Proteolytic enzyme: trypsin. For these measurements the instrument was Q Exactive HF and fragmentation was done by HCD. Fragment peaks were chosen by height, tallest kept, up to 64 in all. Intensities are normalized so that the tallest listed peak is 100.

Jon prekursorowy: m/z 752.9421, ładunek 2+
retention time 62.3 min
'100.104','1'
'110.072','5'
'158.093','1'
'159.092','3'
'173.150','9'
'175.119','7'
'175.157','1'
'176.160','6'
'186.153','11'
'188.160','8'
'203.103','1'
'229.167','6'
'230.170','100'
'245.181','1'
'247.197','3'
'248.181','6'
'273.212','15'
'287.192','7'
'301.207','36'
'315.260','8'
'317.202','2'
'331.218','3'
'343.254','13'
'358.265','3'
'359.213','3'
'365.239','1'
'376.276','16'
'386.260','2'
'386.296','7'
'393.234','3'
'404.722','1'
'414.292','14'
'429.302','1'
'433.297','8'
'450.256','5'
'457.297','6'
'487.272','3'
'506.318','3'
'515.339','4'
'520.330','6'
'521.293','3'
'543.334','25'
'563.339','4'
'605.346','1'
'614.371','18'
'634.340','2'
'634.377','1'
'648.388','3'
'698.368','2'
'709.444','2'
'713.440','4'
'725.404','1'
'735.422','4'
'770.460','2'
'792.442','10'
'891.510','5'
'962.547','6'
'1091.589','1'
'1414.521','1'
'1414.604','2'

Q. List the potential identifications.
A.
- (+229.16)-AIEAVGSQSGK(+229.16), high, 99%

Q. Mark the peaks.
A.
mz,ion
230.170,cleaved tag
273.212,a1
301.207,b1
358.265,y1-H2O
359.213,y5-H2O^2+
376.276,y1
386.296,a2
414.292,b2
433.297,y2
515.339,a3
520.330,y3
543.334,b3
614.371,b4
648.388,y4
713.440,b5
735.422,y5
770.460,b6
792.442,y6
891.510,y7
962.547,y8
1091.589,y9